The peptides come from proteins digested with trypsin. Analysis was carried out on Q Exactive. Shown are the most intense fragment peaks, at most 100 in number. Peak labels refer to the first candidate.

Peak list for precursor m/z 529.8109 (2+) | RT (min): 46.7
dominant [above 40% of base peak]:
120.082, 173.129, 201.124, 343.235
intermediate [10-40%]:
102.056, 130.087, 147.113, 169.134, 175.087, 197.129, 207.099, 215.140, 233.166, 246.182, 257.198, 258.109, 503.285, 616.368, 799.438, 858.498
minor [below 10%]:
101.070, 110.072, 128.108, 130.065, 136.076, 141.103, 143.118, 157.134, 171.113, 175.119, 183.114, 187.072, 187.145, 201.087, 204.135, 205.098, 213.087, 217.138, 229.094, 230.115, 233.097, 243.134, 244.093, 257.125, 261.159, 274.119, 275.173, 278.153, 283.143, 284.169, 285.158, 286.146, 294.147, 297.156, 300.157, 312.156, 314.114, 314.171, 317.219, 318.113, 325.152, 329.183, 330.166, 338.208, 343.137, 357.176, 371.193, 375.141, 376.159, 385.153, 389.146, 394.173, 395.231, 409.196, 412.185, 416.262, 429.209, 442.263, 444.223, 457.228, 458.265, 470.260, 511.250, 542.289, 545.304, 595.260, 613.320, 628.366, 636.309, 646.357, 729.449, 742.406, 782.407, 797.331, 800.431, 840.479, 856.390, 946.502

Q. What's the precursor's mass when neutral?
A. The value is 1057.607 Da, the product of (m/z − 1.00728) and 2.

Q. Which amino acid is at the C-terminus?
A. K = lysine.

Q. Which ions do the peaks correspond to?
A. 147.113: y1; 246.182: y2; 317.219: y3; 503.285: y5; 616.368: y6; 729.449: y7; 858.498: y8; 201.124: b2; 330.166: b3; 742.406: b7; 130.087: y1-NH3; 840.479: y8-H2O; 183.114: b2-H2O; 312.156: b3-H2O; 173.129: a2; 258.109: int(GEA); 300.157: int(IGE); 357.176: int(GEAV); 371.193: int(IGEA); 102.056: E immonium

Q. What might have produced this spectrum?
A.
1) SIEIIGEAVK [0.99]
Probably mixed in: LFGNGIDPVK/2 at m/z 530.30, with 261.159: b2; 343.235: y3; 458.265: y4; 628.366: y6; 799.438: y8; 946.502: y9